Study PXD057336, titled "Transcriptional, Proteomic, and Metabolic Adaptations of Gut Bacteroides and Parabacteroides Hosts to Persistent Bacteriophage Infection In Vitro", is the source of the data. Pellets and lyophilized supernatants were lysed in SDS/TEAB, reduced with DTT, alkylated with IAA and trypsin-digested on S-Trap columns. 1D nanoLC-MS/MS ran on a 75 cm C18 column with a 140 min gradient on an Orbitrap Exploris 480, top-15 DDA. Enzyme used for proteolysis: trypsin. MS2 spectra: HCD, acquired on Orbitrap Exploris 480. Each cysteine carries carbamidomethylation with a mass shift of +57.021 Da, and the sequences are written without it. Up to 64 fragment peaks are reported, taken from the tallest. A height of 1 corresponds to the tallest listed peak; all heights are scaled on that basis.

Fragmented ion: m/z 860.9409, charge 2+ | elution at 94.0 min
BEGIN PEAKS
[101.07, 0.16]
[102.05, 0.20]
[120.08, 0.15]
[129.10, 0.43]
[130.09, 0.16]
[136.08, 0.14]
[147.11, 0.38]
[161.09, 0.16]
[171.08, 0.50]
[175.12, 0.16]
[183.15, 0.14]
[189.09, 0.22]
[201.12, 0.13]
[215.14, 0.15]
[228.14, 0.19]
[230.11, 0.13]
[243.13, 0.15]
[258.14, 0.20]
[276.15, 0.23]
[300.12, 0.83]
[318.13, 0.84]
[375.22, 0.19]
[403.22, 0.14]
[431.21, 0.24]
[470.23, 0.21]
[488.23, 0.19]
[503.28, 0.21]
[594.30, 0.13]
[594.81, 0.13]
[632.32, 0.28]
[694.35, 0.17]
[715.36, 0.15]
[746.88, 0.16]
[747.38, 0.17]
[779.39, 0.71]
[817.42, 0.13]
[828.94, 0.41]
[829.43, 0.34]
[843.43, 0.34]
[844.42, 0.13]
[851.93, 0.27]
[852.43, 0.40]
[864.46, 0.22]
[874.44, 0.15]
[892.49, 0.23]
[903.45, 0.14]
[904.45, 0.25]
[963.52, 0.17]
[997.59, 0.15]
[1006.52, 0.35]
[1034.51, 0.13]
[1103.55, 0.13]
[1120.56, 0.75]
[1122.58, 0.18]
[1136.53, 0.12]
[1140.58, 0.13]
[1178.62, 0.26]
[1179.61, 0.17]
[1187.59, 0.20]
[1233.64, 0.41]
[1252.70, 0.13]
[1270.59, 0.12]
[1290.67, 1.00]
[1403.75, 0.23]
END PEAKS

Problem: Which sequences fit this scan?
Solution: STELGLNNIFEQVEK
How sure: 0.99

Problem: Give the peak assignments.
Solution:
147.11,y1
276.15,y2
375.22,y3
503.28,y4
632.32,y5
779.39,y6
1006.52,y8
1120.56,y9
1233.64,y10
1290.67,y11
1403.75,y12
817.42,y14^2
189.09,b2
318.13,b3
431.21,b4
488.23,b5
715.36,b7
129.10,y1-18
130.09,y1-17
258.14,y2-18
171.08,b2-18
300.12,b3-18
470.23,b5-18
161.09,a2
403.22,a4
851.93,prec-18^2
852.43,prec-17^2
228.14,internal LN
101.07,Q immonium
102.05,E immonium
120.08,F immonium

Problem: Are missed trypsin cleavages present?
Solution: No site was missed.